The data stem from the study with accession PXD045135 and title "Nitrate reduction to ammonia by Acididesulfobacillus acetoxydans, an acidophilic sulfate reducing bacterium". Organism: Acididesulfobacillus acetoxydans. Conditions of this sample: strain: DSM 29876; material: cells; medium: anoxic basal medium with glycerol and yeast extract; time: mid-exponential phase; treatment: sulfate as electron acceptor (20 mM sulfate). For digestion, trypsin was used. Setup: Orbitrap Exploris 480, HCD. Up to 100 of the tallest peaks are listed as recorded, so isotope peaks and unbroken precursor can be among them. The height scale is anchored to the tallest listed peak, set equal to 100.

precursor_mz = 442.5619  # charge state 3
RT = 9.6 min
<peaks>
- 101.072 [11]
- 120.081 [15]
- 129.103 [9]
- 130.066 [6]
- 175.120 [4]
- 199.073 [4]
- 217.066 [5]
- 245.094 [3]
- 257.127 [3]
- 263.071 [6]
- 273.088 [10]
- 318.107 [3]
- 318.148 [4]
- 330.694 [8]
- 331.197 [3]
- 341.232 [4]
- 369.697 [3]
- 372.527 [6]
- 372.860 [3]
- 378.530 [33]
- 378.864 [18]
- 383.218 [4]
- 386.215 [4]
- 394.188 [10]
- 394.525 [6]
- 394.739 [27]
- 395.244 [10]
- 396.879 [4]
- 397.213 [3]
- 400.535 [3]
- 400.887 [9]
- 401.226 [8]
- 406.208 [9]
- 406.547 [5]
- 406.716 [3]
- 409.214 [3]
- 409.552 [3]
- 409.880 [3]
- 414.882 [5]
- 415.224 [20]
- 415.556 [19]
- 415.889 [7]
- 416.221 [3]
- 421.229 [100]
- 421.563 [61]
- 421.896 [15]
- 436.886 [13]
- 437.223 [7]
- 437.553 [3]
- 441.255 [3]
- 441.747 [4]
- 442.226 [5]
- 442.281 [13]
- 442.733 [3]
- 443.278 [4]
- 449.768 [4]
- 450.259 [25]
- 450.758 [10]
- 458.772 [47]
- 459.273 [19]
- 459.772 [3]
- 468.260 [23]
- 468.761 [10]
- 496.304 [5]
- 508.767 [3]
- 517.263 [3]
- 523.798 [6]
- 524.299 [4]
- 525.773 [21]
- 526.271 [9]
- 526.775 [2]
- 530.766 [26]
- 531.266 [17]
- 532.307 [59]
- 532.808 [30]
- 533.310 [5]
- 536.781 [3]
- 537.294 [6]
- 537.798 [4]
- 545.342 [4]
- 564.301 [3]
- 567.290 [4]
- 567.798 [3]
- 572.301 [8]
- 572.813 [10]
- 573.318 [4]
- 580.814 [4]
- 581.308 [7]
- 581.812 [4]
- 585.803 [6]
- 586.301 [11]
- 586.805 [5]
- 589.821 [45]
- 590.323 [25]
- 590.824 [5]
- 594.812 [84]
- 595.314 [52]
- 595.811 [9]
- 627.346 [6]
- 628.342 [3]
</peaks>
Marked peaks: 101.072 Imm-Q; 120.081 Imm-F; 129.103 y1-H2O; 199.073 b2-CH4SO; 263.071 b2; 394.739 y6++; 395.244 y6++ iso1; 421.229 prec-CH4SO+++; 421.563 prec-CH4SO+++ iso1; 421.896 prec-CH4SO+++ iso2; 436.886 prec-NH3+++; 437.223 prec-NH3+++ iso1; 437.553 prec-NH3+++ iso2; 449.768 y7-H2O++; 450.259 y7-NH3++; 450.758 y7-NH3++ iso1; 458.772 y7++; 459.273 y7++ iso1; 459.772 y7++ iso2; 523.798 y8-NH3++; 524.299 y8-NH3++ iso1; 532.307 y8++; 532.808 y8++ iso1; 533.310 y8++ iso2; 545.342 y4; 580.814 y9-H2O++; 581.308 y9-NH3++; 581.812 y9-NH3++ iso1; 589.821 y9++; 590.323 y9++ iso1; 590.824 y9++ iso2
Peptide call: M[Oxidation]DFQSRLERK (near certain)
Modified residues: oxidation on M1
Elemental formula: C55H92N18O18S
Matched intensity: 49%
Backbone bonds with an ion: 5 of 9
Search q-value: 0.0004
Source protein: Ferredoxin hydrogenase (DEACI_0834, A0A8S0WEJ3)
Taxon: Acididesulfobacillus acetoxydans
Precursor neutral mass: 1324.664 Da